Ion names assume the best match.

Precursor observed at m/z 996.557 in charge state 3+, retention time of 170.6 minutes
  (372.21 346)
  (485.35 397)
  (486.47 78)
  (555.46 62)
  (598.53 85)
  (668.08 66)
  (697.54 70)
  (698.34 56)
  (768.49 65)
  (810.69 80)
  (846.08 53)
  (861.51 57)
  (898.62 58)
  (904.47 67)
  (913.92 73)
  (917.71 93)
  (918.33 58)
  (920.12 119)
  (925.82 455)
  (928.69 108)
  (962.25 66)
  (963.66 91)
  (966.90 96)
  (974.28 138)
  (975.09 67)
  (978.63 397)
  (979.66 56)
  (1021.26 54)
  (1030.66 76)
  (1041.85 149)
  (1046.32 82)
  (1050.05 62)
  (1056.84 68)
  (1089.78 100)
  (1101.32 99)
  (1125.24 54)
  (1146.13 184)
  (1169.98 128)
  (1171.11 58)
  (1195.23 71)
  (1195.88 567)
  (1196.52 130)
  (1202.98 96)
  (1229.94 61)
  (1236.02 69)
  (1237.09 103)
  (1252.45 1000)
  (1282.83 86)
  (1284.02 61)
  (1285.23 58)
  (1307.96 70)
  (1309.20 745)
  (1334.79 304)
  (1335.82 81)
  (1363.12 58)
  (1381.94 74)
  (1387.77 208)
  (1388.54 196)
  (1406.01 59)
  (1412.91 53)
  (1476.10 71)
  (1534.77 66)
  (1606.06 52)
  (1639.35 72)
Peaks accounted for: y(4)+ = 372.21; y(5)+ = 485.35; y(6)+ = 598.53; y(7)+ = 697.54; y(9)+ = 928.69; y(10)+ = 1041.85; b(5)+ = 555.46; b(9)+ = 978.63; b(13)+ = 1334.79; b(15)+ = 1534.77; b(18)++ = 917.71; b(19)++ = 974.28; b(20)++ = 1030.66; b(22)++ = 1146.13; b(23)++ = 1195.88; b(24)++ = 1252.45; b(25)++ = 1309.20; b(14)-H2O+ = 1387.77; y(5)+ isotope = 486.47; b(9)+ isotope = 979.66; b(13)+ isotope = 1335.82
Likeliest peptide: [Delta:H(2)C(2)]-TLISNPVNIADAVAEADLLIC[Carbamidomethyl]AVLIPGAK [75%]

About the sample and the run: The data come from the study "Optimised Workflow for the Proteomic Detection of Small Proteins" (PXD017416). Species of origin: Bacillus subtilis subsp. subtilis str. 168. It compares small protein enrichment on small-pore solid phase material, alternative proteases to trypsin (Lys-C, Arg-C, chymotrypsin) and a proteogenomic search database, and applies the protocol to cells grown under 14 conditions. The sample: strain: 168 trp+; material: cells; extract: trypsin digest; method: LTQ Orbitrap Elite, CID. The peptides come from proteins digested with trypsin. MS2 fragmentation method: CID. Expect fragment mass errors of up to 0.5 m/z.